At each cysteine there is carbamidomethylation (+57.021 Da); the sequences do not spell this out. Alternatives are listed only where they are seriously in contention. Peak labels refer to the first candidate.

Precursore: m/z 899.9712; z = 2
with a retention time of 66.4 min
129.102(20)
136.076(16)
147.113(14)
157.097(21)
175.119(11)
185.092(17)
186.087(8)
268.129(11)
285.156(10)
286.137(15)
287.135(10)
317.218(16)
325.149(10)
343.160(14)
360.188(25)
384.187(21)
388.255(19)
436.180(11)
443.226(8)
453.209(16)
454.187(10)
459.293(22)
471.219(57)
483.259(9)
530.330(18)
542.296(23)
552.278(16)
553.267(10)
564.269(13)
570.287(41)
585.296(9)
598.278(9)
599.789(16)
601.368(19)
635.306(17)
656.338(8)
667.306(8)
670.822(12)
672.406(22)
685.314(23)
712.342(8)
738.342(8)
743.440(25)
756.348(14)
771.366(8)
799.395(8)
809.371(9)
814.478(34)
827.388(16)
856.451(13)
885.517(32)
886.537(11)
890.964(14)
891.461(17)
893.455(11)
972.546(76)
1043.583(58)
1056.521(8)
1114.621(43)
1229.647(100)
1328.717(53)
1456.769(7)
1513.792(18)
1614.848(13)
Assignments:
mz,ion
129.102,y1-H2O
147.113,y1
157.097,a2
185.092,b2
186.087,int. GQ
268.129,b3-H2O
285.156,int. GQV
286.137,b3
287.135,int. TGQ
317.218,y3
325.149,b4-H2O
343.160,b4
384.187,int. PTGQ
388.255,y4
443.226,a5
453.209,b5-H2O
459.293,y5
471.219,b5
483.259,int. PTGQV
530.330,y6
542.296,a6
552.278,b6-H2O
570.287,b6
601.368,y7
667.306,b7-H2O
672.406,y8
685.314,b7
738.342,b8-H2O
743.440,y9
756.348,b8
799.395,a9
809.371,b9-H2O
814.478,y10
827.388,b9
856.451,y20^2+
885.517,y11
890.964,prec-H2O^2+
891.461,prec-NH3^2+
972.546,y12
1043.583,y13
1114.621,y14
1229.647,y15
1328.717,y16
1456.769,y17
1513.792,y18
1614.848,y19
Candidates, best first:
1) SPTGQVDAASAAAAAAAAGIK | 99%
Mods: none; Precursor error: +3.2 ppm; Matched intensity: 83%; Cleavages seen: 19 of 20; From protein: K Homology domain-containing protein (A0A7M7HCV5); Position in protein: 422-442; Organism: Nasonia vitripennis; Observed mass: 1797.928 Da; Residues whose order the peaks leave open: G19-I20

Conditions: The sample derives from Nasonia vitripennis. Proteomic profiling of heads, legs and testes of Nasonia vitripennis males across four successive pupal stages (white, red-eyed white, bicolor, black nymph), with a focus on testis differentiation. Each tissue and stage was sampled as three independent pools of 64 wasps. Protein cleavage by trypsin. Tandem mass spectra were obtained on Q Exactive HF.